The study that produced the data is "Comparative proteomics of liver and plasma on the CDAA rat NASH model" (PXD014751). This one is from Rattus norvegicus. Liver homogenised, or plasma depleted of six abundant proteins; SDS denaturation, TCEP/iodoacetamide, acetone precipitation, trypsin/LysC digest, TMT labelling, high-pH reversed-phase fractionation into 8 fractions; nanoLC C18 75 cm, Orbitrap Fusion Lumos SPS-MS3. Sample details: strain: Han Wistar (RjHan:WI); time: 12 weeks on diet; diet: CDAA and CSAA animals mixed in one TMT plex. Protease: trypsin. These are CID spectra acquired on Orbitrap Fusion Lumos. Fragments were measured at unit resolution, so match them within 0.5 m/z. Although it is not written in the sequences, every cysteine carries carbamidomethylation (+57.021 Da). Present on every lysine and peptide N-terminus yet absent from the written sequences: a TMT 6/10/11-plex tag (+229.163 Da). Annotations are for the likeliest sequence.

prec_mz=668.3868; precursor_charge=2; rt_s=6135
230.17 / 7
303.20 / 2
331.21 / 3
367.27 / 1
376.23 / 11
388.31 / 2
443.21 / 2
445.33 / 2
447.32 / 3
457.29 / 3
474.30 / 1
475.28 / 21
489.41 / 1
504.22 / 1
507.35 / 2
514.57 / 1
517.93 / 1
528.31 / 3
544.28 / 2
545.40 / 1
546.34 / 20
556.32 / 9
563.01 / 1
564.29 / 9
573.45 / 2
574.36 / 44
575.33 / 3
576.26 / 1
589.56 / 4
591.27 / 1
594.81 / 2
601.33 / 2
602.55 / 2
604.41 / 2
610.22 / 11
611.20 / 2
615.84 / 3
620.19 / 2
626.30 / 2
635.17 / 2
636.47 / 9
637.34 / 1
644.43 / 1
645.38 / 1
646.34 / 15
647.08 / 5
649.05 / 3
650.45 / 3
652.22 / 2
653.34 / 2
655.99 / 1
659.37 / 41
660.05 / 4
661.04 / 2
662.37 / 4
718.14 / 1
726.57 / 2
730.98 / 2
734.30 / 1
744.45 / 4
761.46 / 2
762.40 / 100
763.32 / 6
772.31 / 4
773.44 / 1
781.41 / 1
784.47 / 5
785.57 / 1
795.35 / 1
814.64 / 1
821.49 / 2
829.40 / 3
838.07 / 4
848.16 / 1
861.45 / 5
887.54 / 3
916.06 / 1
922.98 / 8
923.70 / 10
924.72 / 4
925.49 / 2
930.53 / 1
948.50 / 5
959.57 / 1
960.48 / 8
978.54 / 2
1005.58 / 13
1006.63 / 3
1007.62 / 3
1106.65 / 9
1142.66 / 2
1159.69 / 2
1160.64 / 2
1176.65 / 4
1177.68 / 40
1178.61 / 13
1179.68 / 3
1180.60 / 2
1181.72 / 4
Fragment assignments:
| m/z | ion |
|---|---|
| 376.23 | y1 |
| 564.29 | y3 |
| 762.40 | y5 |
| 861.45 | y6 |
| 948.50 | y7 |
| 1005.58 | y8 |
| 331.21 | b1 |
| 475.28 | b3 |
| 574.36 | b4 |
| 772.31 | b6 |
| 829.40 | b7 |
| 960.48 | b8 |
| 457.29 | b3-H2O |
| 556.32 | b4-H2O |
| 303.20 | a1 |
| 447.32 | a3 |
| 546.34 | y3-H2O or a4 |
| 659.37 | precursor-H2O^2+ |
| 575.33 | b4 M+1 |
| 763.32 | y5 M+1 |
| 773.44 | b6 M+1 |
| 1006.63 | y8 M+1 |
Possible sequences:
  TGSVPTGMK [near certain]
Formula: C52[13C]8H104N12[15N]2O17S
Mass error: -3.2 ppm
Backbone bonds with an ion: 7 of 8
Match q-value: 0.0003
Protein: 4-trimethylaminobutyraldehyde dehydrogenase (Aldh9a1, Q9JLJ3)
Protein positions: 231-239
Protein's organism: Rattus norvegicus
Measured neutral mass: 1334.759 Da